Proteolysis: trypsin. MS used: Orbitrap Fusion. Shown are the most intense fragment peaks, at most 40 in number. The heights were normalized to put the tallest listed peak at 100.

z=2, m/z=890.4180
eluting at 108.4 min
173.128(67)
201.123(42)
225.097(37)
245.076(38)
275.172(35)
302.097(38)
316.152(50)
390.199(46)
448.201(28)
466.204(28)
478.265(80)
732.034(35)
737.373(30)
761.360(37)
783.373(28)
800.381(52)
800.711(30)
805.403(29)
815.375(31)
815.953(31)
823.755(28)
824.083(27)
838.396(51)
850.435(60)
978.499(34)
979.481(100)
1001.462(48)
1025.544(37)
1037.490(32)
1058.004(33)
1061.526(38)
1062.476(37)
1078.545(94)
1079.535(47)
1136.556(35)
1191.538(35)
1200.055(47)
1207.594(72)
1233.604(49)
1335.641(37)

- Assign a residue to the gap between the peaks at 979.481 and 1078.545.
  Gap of 99.064 observed, consistent with residue mass 99.068 for valine (V).

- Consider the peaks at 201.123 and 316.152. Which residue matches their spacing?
  Gap: 115.029 | Match: aspartate (D) | Residue mass: 115.027

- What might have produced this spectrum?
  SLDEGAEVEFDVVN[Deamidated]GAK
Conf.: 99%
Could also be: -

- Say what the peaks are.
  {"a2": 173.128, "b2": 201.123, "y3": 275.172, "internal DEG": 302.097, "b3": 316.152, "y4": 390.199, "y16-17^2": 838.396, "y8": 850.435, "y9": 979.481, "y10-17": 1061.526, "y10": 1078.545, "y11": 1207.594, "y13": 1335.641}

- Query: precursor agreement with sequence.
  Referenced to the computed m/z of 890.4178, the error is +0.2 ppm.

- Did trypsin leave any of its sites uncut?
  No missed sites.